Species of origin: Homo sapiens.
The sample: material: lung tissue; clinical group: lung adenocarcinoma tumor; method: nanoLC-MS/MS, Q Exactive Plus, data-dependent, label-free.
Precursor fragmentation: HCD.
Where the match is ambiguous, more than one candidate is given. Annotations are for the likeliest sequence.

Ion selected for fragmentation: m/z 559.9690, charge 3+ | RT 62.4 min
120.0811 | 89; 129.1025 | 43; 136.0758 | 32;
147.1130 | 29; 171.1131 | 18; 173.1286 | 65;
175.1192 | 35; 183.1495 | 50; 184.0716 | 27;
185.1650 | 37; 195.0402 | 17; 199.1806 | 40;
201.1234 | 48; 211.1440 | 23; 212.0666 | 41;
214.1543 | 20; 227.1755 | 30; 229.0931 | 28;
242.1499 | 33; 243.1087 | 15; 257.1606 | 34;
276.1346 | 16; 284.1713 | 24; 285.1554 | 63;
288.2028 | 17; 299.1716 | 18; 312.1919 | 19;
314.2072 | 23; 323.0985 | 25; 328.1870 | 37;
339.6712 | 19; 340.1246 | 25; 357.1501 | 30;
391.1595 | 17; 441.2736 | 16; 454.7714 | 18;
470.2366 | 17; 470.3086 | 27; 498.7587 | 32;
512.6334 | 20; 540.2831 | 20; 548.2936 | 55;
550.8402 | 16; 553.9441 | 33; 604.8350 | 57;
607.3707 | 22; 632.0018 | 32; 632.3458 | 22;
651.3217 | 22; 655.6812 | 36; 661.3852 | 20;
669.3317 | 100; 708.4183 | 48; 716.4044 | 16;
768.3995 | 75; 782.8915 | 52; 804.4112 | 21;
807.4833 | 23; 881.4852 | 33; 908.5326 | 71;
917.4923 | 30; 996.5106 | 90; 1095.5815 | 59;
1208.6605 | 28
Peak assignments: {"129.1025": "y1-H2O", "147.1130": "y1", "212.0666": "b2-NH3", "229.0931": "b2", "284.1713": "y2", "328.1870": "IVD internal", "340.1246": "b3-NH3", "357.1501": "b3", "441.2736": "IIVD internal", "470.2366": "b4", "498.7587": "y8++", "540.2831": "y4", "548.2936": "y9++", "604.8350": "y10++", "651.3217": "y5-H2O", "669.3317": "y5", "716.4044": "y12-H2O++", "768.3995": "y6", "881.4852": "y7", "996.5106": "y8", "1095.5815": "y9", "1208.6605": "y10"}
Peptide: NNQIIVDLVEQQHK
Posterior probability: 99%
Chemical formula: C72H120N22O24
Calculated monoisotopic mass: 1676.8846 Da
Taxon: Homo sapiens
Neutral mass: 1676.885 Da